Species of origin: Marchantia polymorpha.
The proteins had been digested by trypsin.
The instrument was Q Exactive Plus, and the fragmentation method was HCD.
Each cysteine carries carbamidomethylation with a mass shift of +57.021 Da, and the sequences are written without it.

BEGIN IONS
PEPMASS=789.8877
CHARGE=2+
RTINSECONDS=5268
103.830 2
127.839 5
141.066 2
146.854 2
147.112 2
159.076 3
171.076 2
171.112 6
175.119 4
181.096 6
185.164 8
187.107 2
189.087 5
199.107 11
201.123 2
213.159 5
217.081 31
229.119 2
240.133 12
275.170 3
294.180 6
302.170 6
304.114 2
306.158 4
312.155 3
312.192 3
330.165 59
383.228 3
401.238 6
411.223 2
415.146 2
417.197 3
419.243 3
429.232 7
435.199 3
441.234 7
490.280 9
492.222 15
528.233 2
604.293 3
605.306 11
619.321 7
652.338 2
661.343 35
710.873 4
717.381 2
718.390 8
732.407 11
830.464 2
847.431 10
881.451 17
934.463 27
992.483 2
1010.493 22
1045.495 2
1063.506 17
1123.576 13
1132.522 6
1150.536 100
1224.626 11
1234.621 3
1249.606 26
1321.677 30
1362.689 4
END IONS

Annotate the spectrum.
175.119 -> y1, 185.164 -> internal LV-CO, 187.107 -> internal VS, 189.087 -> a2, 201.123 -> internal DL-CO, 213.159 -> internal LV, 217.081 -> b2, 229.119 -> internal DL, 302.170 -> a3, 304.114 -> internal SES, 306.158 -> y2, 312.155 -> b3-H2O, 330.165 -> b3, 401.238 -> a4, 411.223 -> b4-H2O, 419.243 -> y3, 429.232 -> b4, 490.280 -> y4, 619.321 -> y5, 732.407 -> y6, 847.431 -> y7, 934.463 -> y8, 1045.495 -> y9-H2O, 1063.506 -> y9, 1132.522 -> y10-H2O, 1150.536 -> y10, 1249.606 -> y11, 1362.689 -> y12

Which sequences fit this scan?
TDLVSESDIEALMR
How sure: confident
Probably co-isolated: ASVPTIEYLLGCGAK [z=2] - 147.112 -> y1, 159.076 -> b2, 275.170 -> y3, 435.199 -> y4, 492.222 -> y5, 605.306 -> y6, 718.390 -> y7, 881.451 -> y8, 1010.493 -> y9, 1123.576 -> y10, 1224.626 -> y11, 1321.677 -> y12